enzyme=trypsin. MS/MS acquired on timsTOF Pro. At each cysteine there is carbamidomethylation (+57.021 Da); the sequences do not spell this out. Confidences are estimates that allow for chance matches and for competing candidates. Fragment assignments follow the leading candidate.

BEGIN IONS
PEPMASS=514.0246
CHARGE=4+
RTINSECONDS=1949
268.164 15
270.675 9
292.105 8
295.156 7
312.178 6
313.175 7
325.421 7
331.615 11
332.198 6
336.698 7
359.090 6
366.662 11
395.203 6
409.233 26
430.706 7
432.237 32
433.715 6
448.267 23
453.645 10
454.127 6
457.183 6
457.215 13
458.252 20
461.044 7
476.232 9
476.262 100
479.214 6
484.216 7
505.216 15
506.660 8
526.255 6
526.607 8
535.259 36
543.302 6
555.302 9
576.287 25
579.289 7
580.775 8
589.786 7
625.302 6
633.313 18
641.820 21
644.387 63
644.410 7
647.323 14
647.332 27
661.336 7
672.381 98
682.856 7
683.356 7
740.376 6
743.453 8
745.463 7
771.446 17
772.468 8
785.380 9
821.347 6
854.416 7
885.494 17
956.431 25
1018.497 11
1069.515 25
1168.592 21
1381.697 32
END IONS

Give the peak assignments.
y2 +HR (312.178), y4 +TY (576.287), y5 +A (647.323), y8 +GDH (956.431), y9 +I (1069.515), y9 2+ (535.259), y10 +V (1168.592), y11 2+ +N (641.820), y12 +V (1381.697), y14 3+ +PV (526.607), b4 (476.262), b6 +PV (672.381), b6 2+ (336.698), b7 +V (771.446), b8 +N (885.494), y2-NH3 (295.156), y9-H2O 2+ (526.255), y11-NH3 2+ (633.313), b4-H2O (458.252), b5-H2O (555.302), a4 (448.267), a6 (644.387), a7 (743.453)

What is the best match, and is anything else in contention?
RAFTPVVNVIGDHATYHR
Probability correct: 99%

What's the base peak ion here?
m/z: 476.262 | Ion: b4 | Description: the first 4 residues (RAFT), charge 1+

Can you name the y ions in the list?
y2, y4, y5, y8, y9, y10, y11, y12 and y14.

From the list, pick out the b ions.
b4, b6, b7 and b8.

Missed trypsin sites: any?
The missed-cleavage count is 1, with no cut after R1.